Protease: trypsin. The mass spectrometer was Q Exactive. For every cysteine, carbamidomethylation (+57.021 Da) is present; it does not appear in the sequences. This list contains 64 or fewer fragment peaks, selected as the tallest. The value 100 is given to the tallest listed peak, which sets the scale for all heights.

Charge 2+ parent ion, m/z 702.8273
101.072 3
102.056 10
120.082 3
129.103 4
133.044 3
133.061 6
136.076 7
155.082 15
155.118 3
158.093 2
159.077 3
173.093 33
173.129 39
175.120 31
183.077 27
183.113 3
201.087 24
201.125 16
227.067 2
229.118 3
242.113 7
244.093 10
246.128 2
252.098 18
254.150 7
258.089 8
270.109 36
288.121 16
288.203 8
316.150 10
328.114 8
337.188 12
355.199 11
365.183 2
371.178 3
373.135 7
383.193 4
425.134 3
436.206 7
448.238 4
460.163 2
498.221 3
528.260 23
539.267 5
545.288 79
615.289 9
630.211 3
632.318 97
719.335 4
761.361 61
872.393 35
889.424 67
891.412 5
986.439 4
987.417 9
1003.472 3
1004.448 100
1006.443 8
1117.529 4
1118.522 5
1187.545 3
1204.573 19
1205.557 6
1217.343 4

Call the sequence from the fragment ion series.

Neutral mass 1403.640 Da (precursor m/z 702.8273, 2+).

From the C-terminus, the y series, with water plus one proton (19.018) as its origin:
y1 175.120: +156.102 = R
y2 288.203: +113.083 = L/I
y3 448.238: +160.035 = C(+57.02)
y4 545.288: +97.050 = P
y5 632.318: +87.030 = S
y6 761.361: +129.043 = E
y7 889.424: +128.063 = Q
y8 1004.448: +115.024 = D
y9 1117.529: +113.081 = L/I
y10 1204.573: +87.044 = S
From: last y ion; to: whole peptide (MH+); difference: 200.07 = a gap, perhaps A + E

The b ions, taken from the N-terminus, build up from a proton (1.007):
b2 201.087: +200.080 = a gap, perhaps A + E
b3 288.121: +87.034 = S

Putting the steps together: [200.080]SLDQESPCLR. This is not a full sequence. Leu and Ile weigh the same, so both are written L.

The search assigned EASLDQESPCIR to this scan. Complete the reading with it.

- EA: calculated 200.080, observed 200.080
Total: 1403.635 Da calculated, 1403.640 Da from the precursor.

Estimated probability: 0.99
Fragment assignments:
- Q immonium, 101.072
- a1, 102.056
- C(cam) immonium, 133.044
- y1-NH3, 158.093
- int(AS), 159.077
- a2, 173.093
- int(SL-CO), 173.129
- y1, 175.120
- b2-H2O, 183.077
- int(SL-H2O), 183.113
- b2, 201.087
- int(SL), 201.125
- int(LD), 229.118
- int(DQ), 244.093
- int(PC), 258.089
- b3-H2O, 270.109
- b3, 288.121
- y2, 288.203
- int(SLD), 316.150
- int(PCI), 371.178
- int(DQE), 373.135
- b4-H2O, 383.193
- y7-H2O^2, 436.206
- y3, 448.238
- b5-H2O, 498.221
- y4-NH3, 528.260
- y4, 545.288
- y5-NH3, 615.289
- y5, 632.318
- y6, 761.361
- y7-NH3, 872.393
- y7, 889.424
- y8-H2O, 986.439
- y8-NH3, 987.417
- y8, 1004.448
- y9, 1117.529
- y9+i, 1118.522
- y10-NH3, 1187.545
- y10, 1204.573